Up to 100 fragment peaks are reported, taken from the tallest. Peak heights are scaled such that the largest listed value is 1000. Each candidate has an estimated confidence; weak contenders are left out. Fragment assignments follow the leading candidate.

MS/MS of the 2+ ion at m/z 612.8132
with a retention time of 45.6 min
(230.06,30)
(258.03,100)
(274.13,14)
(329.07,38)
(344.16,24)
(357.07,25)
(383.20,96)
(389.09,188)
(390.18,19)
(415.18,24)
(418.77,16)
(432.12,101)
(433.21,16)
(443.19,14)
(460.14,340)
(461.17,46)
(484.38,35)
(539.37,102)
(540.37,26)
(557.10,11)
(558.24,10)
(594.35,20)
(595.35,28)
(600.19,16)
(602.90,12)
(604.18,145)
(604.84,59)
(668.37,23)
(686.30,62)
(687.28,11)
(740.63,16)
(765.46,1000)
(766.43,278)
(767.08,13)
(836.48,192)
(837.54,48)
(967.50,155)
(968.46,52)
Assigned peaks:
| m/z | ion |
|---|---|
| 230.06 | a2 |
| 258.03 | b2 |
| 383.20 | y7^2+ |
| 389.09 | b3 |
| 390.18 | b3 isotope |
| 432.12 | a4 |
| 460.14 | b4 |
| 461.17 | b4 isotope |
| 484.38 | y9^2+ |
| 539.37 | y5 |
| 540.37 | y5 isotope |
| 686.30 | b6 |
| 687.28 | b6 isotope |
| 765.46 | y7 |
| 766.43 | y7 isotope |
| 836.48 | y8 |
| 837.54 | y8 isotope |
| 967.50 | y9 |
| 968.46 | y9 isotope |
Best hit: WAMAPEPPGIR (very strong, 99%)
Modified residues: none
Calculated monoisotopic mass: 1223.6121 Da
Error: -0.2 ppm
Intensity explained: 85%
Bond coverage: 4 of 10
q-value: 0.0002
Measured neutral mass: 1223.612 Da
Order not shown by the fragments: W1-A2, P5-E6, P7-R11

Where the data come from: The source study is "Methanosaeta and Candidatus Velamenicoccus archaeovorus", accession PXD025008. Experimental condition: run type: fraction series; organism: Methanosaeta and Candidatus Velamenicoccus archaeovorus (enrichment culture); material: cells; medium: methanogenic medium with limonene as carbon source; extract: 10 000 S pellet (10kS cells); fraction: gel slice 04. Proteins were subjected to digestion with trypsin. Acquisition: CID on LTQ Orbitrap Velos. The fragment scans are low resolution (about ±0.5 m/z).